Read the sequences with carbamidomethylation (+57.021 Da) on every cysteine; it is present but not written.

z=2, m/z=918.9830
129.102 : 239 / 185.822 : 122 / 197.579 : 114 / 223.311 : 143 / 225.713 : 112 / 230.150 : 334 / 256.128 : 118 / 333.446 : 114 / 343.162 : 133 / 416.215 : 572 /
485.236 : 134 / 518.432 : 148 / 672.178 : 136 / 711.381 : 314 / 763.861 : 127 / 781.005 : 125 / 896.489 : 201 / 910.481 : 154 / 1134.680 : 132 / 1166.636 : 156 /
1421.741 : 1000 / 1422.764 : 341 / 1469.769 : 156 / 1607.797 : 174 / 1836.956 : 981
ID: TKGEPGTGNVAEAVTHIR
Probability correct: 60%
What each peak is: {"y14": 1421.74, "p": 1836.96, "b4": 416.22, "b2": 230.15, "y14++": 711.38, "y8": 896.49, "y16": 1607.80, "y11": 1166.64, "p-NH3++": 910.48, "int(PGT)": 256.13}

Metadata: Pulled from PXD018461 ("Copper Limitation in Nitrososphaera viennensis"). This one is from Nitrososphaera viennensis EN76. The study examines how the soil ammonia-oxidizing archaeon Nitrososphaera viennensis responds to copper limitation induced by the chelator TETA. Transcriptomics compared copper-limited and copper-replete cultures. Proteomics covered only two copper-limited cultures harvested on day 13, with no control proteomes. Conditions of this sample: strain: EN76; material: cells; treatment: copper limitation (TETA chelator); time: 13 days; extract: TRIzol protein extract. Proteins were cut into peptides with trypsin. Spectra were acquired on Q Exactive Plus. Processing: isotope clusters collapsed and converted to charge 1; other peaks left as measured.